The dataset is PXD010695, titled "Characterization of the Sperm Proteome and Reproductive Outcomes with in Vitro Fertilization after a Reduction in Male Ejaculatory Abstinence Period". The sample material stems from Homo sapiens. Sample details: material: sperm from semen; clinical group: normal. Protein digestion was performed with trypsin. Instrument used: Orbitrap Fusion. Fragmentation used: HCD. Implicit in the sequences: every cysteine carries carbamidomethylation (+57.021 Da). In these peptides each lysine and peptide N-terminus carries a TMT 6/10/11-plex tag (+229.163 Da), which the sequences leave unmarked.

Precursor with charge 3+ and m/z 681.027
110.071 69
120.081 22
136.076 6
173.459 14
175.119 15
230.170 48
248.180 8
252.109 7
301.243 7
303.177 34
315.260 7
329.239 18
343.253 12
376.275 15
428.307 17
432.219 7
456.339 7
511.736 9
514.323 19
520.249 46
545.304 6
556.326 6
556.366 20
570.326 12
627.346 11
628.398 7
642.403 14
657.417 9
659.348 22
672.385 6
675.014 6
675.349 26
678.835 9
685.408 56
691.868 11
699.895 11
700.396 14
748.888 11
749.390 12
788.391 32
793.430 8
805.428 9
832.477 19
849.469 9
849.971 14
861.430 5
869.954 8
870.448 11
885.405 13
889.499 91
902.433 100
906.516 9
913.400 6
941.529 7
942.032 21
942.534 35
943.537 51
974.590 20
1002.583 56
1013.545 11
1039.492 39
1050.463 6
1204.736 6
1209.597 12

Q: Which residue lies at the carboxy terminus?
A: R, arginine.

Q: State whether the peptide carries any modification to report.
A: No, none.

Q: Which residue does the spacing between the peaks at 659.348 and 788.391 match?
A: The peaks are 129.043 apart, matching glutamate (E) with residue mass 129.043.

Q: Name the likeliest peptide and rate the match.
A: VVQEFGLHNENLEQR
How sure: 0.99
Competing matches: none in contention

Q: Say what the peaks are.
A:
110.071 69 Imm-H
120.081 22 Imm-F
136.076 6 none
173.459 14 none
175.119 15 y1
230.170 48 intact tag
248.180 8 none
252.109 7 internal HN
301.243 7 a1
303.177 34 y2
315.260 7 none
329.239 18 b1
343.253 12 none
376.275 15 none
428.307 17 b2
432.219 7 y3
456.339 7 none
511.736 9 y8-NH3^2+
514.323 19 none
520.249 46 y8^2+
545.304 6 y4
556.326 6 none
556.366 20 b3
570.326 12 b8^2+
627.346 11 b9^2+
628.398 7 none
642.403 14 none
657.417 9 a4
659.348 22 y5
672.385 6 none
675.014 6 none
675.349 26 p-NH3^3+
678.835 9 y11^2+
685.408 56 b4
691.868 11 b10^2+
699.895 11 none
700.396 14 none
748.888 11 b11^2+
749.390 12 b11^2+ iso1
788.391 32 y6
793.430 8 none
805.428 9 b12^2+
832.477 19 b5
849.469 9 none
849.971 14 none
861.430 5 none
869.954 8 b13^2+
870.448 11 none
885.405 13 y7-NH3
889.499 91 b6
902.433 100 y7
906.516 9 none
913.400 6 none
941.529 7 none
942.032 21 none
942.534 35 none
943.537 51 none
974.590 20 a7
1002.583 56 b7
1013.545 11 none
1039.492 39 y8
1050.463 6 none
1204.736 6 none
1209.597 12 y10

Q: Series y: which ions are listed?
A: y1, y2, y3, y4, y5, y6, y7, y8, y10 and y11.

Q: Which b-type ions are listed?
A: b1, b2, b3, b4, b5, b6, b7, b8, b9, b10, b11, b12 and b13.